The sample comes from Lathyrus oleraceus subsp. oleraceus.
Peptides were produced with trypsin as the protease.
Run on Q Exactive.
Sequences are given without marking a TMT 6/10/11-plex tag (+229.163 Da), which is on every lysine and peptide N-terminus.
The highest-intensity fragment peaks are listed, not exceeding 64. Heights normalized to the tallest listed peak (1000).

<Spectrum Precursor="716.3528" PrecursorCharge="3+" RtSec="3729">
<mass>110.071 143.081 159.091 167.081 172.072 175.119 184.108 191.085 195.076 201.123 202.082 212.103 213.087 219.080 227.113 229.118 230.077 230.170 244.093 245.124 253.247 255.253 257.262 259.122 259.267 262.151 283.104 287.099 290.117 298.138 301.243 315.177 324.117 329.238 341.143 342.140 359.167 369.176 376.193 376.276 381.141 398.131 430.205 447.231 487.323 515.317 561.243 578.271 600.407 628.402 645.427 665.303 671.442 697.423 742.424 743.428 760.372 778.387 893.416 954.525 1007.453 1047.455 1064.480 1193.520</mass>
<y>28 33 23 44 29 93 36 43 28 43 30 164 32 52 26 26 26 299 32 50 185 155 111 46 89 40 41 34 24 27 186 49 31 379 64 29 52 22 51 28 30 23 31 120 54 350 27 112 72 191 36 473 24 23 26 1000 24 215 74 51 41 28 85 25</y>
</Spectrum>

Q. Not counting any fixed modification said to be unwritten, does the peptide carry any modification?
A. No, nothing to report.

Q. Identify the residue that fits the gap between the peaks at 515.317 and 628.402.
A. Gap of 113.085 observed, consistent with residue mass 113.084 for leucine or isoleucine (L/I).

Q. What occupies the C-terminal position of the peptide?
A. That is arginine (R).

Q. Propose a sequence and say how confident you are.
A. VWLDPNEGNDISMANSR, probability 99%

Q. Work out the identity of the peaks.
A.
- 159.091: W immonium
- 172.072: int GN
- 175.119: y1
- 184.108: int PN-CO
- 191.085: int SM-CO
- 201.123: int IS
- 202.082: int NS
- 212.103: int PN
- 213.087: int DP
- 219.080: int SM
- 229.118: int LD
- 230.077: int ND
- 230.170: tag ion
- 244.093: int NE
- 245.124: y2-NH3
- 262.151: y2
- 287.099: int GND
- 290.117: int SMA
- 301.243: a1
- 329.238: b1
- 341.143: int PNE
- 359.167: y3-NH3
- 376.193: y3
- 430.205: y4-NH3
- 447.231: y4
- 487.323: a2
- 515.317: b2
- 561.243: y5-NH3
- 578.271: y5
- 600.407: a3
- 628.402: b3
- 665.303: y6
- 743.428: b4
- 760.372: y7-H2O
- 778.387: y7
- 893.416: y8
- 954.525: b6
- 1007.453: y9
- 1047.455: y10-NH3
- 1064.480: y10
- 1193.520: y11

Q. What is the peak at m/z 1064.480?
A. Assignment for m/z 1064.480: y10, i.e. the last 10 residues (GNDISMANSR), charge 1+.

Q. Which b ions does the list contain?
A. b1, b2, b3, b4 and b6.